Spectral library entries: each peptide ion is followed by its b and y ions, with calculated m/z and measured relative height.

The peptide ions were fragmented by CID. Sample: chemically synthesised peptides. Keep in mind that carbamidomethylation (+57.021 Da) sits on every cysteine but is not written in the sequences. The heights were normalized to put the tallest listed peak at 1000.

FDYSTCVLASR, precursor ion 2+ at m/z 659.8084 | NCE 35
262.151 / 364 <y2>, 263.103 / 297 <b2>,
333.188 / 864 <y3>, 353.189 / 2 <y6^2>,
403.713 / 46 <y7^2>, 426.166 / 301 <b3>,
446.272 / 729 <y4>, 447.229 / 92 <y8^2>,
513.198 / 213 <b4>, 528.761 / 770 <y9^2>,
545.341 / 341 <y5>, 586.274 / 67 <y10^2>,
614.246 / 139 <b5>, 705.371 / 732 <y6>,
774.276 / 96 <b6>, 806.419 / 753 <y7>,
873.345 / 242 <b7>, 893.451 / 1000 <y8>,
986.429 / 604 <b8>, 1056.514 / 746 <y9>,
1057.466 / 597 <b9>, 1144.498 / 76 <b10>,
1171.541 / 76 <y10>

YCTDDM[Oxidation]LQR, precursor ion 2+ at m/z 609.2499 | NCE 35
175.119 / 18 <y1>, 282.152 / 2 <y4^2>,
303.178 / 58 <y2>, 324.101 / 324 <b2>,
397.179 / 3 <y6^2>, 416.262 / 71 <y3>,
425.149 / 45 <b3>, 447.703 / 11 <y7^2>,
527.718 / 164 <y8^2>, 540.176 / 55 <b4>,
563.297 / 134 <y4>, 655.203 / 70 <b5>,
678.324 / 123 <y5>, 793.351 / 195 <y6>,
802.238 / 20 <b6>, 894.399 / 1000 <y7>,
915.322 / 35 <b7>, 1043.381 / 57 <b8>,
1054.429 / 21 <y8>

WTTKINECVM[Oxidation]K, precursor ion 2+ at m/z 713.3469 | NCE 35
288.134 / 81 <b2>, 294.148 / 189 <y2>,
389.182 / 54 <b3>, 393.217 / 104 <y3>,
437.227 / 23 <b7^2>, 455.212 / 21 <y7^2>,
517.242 / 161 <b8^2>, 517.277 / 161 <b4>,
519.260 / 145 <y8^2>, 553.247 / 569 <y4>,
569.783 / 1000 <y9^2>, 620.307 / 498 <y10^2>,
630.361 / 459 <b5>, 640.294 / 134 <b10^2>,
744.404 / 154 <b6>, 796.333 / 993 <y6>,
873.446 / 435 <b7>, 909.417 / 960 <y7>,
1033.477 / 95 <b8>, 1037.512 / 248 <y8>,
1132.546 / 338 <b9>, 1138.559 / 412 <y9>,
1239.607 / 43 <y10>, 1279.581 / 178 <b10>

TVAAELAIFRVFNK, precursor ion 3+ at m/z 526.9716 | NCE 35
201.123 / 1000 <b2>, 254.150 / 24 <y4^2>,
261.156 / 10 <y2>, 272.160 / 136 <b3>,
332.200 / 7 <y5^2>, 343.198 / 47 <b4>,
405.735 / 32 <y6^2>, 408.224 / 16 <y3>,
462.277 / 98 <y7^2>, 472.240 / 32 <b5>,
497.795 / 109 <y8^2>, 536.811 / 17 <b10^2>,
554.337 / 168 <y9^2>, 585.324 / 10 <b6>,
586.345 / 9 <b11^2>, 618.859 / 234 <y10^2>,
654.377 / 601 <y11^2>, 656.361 / 70 <b7>,
659.880 / 11 <b12^2>, 739.430 / 195 <y13^2>,
769.445 / 14 <b8>, 810.462 / 9 <y6>,
916.514 / 1 <b9>, 923.546 / 4 <y7>,
994.583 / 3 <y8>, 1072.615 / 1 <b10>,
1171.683 / 2 <b11>, 1236.710 / 1 <y10>

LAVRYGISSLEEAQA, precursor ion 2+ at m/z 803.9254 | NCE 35
284.197 / 10 <b3>, 289.151 / 46 <y3>,
387.237 / 4 <b7^2>, 418.193 / 51 <y4>,
440.298 / 128 <b4>, 474.269 / 3 <b9^2>,
547.236 / 76 <y5>, 595.332 / 67 <b11^2>,
603.361 / 121 <b5>, 659.854 / 491 <b12^2>,
660.320 / 491 <y6>, 660.383 / 491 <b6>,
662.331 / 22 <y12^2>, 695.372 / 545 <b13^2>,
711.865 / 99 <y13^2>, 747.352 / 101 <y7>,
747.383 / 101 <y14^2>, 759.402 / 1000 <b14^2>,
773.467 / 570 <b7>, 834.384 / 157 <y8>,
860.499 / 194 <b8>, 947.468 / 165 <y9>,
947.531 / 165 <b9>, 1004.490 / 48 <y10>,
1060.615 / 392 <b10>, 1167.553 / 66 <y11>,
1189.658 / 377 <b11>, 1318.700 / 291 <b12>,
1323.654 / 37 <y12>, 1389.737 / 479 <b13>,
1422.722 / 6 <y13>

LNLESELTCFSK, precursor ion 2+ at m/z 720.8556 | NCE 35
228.134 / 149 <b2>, 234.145 / 49 <y2>,
341.218 / 120 <b3>, 378.191 / 3 <y6^2>,
381.213 / 130 <y3>, 470.261 / 163 <b4>,
486.229 / 6 <y8^2>, 541.244 / 420 <y4>,
550.750 / 1 <y9^2>, 557.293 / 44 <b5>,
607.292 / 172 <y10^2>, 642.292 / 648 <y5>,
664.314 / 58 <y11^2>, 686.336 / 106 <b6>,
755.376 / 345 <y6>, 799.420 / 157 <b7>,
884.418 / 261 <y7>, 900.467 / 146 <b8>,
971.450 / 1000 <y8>, 1060.498 / 66 <b9>,
1100.493 / 579 <y9>, 1207.566 / 62 <b10>,
1213.577 / 544 <y10>, 1294.598 / 81 <b11>,
1327.620 / 15 <y11>

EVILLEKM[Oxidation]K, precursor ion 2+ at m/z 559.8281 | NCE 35
229.118 / 67 <b2>, 276.147 / 8 <y4^2>,
294.148 / 40 <y2>, 332.689 / 4 <y5^2>,
342.202 / 69 <b3>, 389.231 / 22 <y6^2>,
413.258 / 1 <b7^2>, 422.243 / 89 <y3>,
445.773 / 191 <y7^2>, 455.286 / 43 <b4>,
486.775 / 2 <b8^2>, 495.307 / 35 <y8^2>,
551.286 / 1000 <y4>, 568.370 / 13 <b5>,
664.370 / 178 <y5>, 697.413 / 46 <b6>,
777.454 / 167 <y6>, 825.508 / 13 <b7>,
890.538 / 100 <y7>, 972.543 / 24 <b8>,
989.606 / 1 <y8>

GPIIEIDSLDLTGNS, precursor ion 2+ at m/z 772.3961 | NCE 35
220.093 / 6 <y2>, 268.166 / 53 <b3>,
277.114 / 37 <y3>, 378.162 / 210 <y4>,
381.250 / 127 <b4>, 491.246 / 107 <y5>,
510.292 / 173 <b5>, 606.273 / 350 <y6>,
623.376 / 553 <b6>, 719.357 / 1000 <y7>,
738.403 / 268 <b7>, 806.389 / 175 <y8>,
825.435 / 108 <b8>, 921.416 / 567 <y9>,
938.519 / 460 <b9>, 1034.500 / 246 <y10>,
1053.546 / 220 <b10>, 1163.543 / 320 <y11>,
1166.630 / 502 <b11>, 1267.678 / 346 <b12>,
1276.627 / 55 <y12>, 1324.699 / 103 <b13>